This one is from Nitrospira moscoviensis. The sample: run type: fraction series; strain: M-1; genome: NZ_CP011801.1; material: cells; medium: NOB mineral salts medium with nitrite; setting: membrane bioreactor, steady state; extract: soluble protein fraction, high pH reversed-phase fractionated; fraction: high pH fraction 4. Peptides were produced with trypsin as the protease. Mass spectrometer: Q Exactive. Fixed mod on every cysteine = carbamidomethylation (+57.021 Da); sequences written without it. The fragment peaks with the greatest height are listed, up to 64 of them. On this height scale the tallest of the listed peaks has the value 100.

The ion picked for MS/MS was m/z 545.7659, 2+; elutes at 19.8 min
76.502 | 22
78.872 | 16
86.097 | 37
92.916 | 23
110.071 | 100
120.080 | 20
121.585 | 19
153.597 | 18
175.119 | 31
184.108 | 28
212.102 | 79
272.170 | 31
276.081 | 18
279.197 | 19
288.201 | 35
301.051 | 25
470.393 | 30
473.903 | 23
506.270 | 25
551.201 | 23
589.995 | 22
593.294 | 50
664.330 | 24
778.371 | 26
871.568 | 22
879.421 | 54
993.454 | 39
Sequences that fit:
- PNTNASFSPR	99%
Molecular formula: C46H71N15O16
Theoretical neutral mass: 1089.5203 Da
Bonds covered: 8 of 9
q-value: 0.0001
From protein: Uncharacterized protein (NITMOv2_1962, A0A0K2GBY4)
Residues: 2-11
Organism: Nitrospira moscoviensis
Stretches of unproven order: F7-S8
Assignments: 175.119 y1, 272.170 y2, 506.270 y4, 593.294 y5, 664.330 y6, 778.371 y7, 879.421 y8, 993.454 y9, 212.102 b2, 184.108 a2, 120.080 imm F